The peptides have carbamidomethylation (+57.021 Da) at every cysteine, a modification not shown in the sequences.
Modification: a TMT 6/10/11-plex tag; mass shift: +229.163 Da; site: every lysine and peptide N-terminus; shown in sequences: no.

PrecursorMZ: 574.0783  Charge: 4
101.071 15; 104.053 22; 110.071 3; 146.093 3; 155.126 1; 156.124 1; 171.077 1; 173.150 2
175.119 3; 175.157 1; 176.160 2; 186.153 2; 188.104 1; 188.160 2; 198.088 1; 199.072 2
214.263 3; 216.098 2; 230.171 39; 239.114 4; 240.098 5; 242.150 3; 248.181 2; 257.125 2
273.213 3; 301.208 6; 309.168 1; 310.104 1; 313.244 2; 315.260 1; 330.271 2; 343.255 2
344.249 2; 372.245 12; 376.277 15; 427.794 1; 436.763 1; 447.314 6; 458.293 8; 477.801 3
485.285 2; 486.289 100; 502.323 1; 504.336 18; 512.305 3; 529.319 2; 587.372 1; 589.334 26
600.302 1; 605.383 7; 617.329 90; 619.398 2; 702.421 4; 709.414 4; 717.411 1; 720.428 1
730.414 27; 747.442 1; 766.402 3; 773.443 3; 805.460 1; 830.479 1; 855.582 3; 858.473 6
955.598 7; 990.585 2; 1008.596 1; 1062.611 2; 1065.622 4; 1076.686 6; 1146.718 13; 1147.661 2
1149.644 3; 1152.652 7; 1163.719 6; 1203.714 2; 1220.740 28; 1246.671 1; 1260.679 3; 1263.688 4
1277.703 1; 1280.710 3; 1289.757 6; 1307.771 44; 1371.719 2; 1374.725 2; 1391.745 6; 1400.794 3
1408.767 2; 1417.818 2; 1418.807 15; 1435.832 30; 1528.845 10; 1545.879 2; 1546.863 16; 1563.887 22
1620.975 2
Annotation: 376.277 y_1 +K, 447.314 y_2 +A, 504.336 y_3 +G, 605.383 y_4 +T, 1076.686 y_6 +KN, 1163.719 y_7 +S, 1220.740 y_8 +G, 1307.771 y_9 +S, 1435.832 y_10 +Q, 1563.887 y_11 +Q, 301.208 b_1 +A, 372.245 b_2 +A, 486.289 b_3 +N, 617.329 b_4 +M, 730.414 b_5 +L, 858.473 b_6 +Q, 587.372 y_4-H2O, 1203.714 y_8-NH3, 1289.757 y_9-H2O, 1417.818 y_10-H2O, 1418.807 y_10-NH3, 709.414 y_10-H2O²⁺, 1545.879 y_11-H2O, 1546.863 y_11-NH3, 773.443 y_11-H2O²⁺, 830.479 y_12-NH3²⁺, 600.302 b_4-NH3, 273.213 a_1, 344.249 a_2, 458.293 a_3, 589.334 a_4, 702.421 a_5, 188.104 int. QS-CO, 198.088 int. QS-H2O, 216.098 int. QS, 242.150 int. LQ, 257.125 int. QQ, 502.323 int. GSK, 101.071 Q immonium, 104.053 M immonium, 230.171 intact tag
Putative IDs:
  AANMLQQSGSKNTGAK - 0.99
Modifications: only the fixed ones; Molecular formula: C88[13C]12H172N25[15N]3O30S; Precursor error: +0.5 ppm; Bond coverage: 14 of 15; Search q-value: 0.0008; Protein match: ATP-dependent DNA helicase Q1 (RECQL, P46063); Protein positions: 627-642; Protein's organism: Homo sapiens

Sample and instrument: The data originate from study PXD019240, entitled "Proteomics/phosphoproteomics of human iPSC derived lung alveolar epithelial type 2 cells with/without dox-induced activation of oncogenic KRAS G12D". Source organism: Homo sapiens. Sample conditions: strain: iPSC line with NKX2-1 GFP and SFTPC tdTomato reporters; material: iPSC-derived alveolar epithelial type 2 cells; genotype: doxycycline-inducible KRAS G12D in AAVS1; extract: whole proteome; tmt mix: doxycycline vs vehicle. The proteins underwent trypsin digestion. MS used: Q Exactive HF-X. Fragment m/z values are singly charged equivalents where a charge could be assigned, and as recorded otherwise.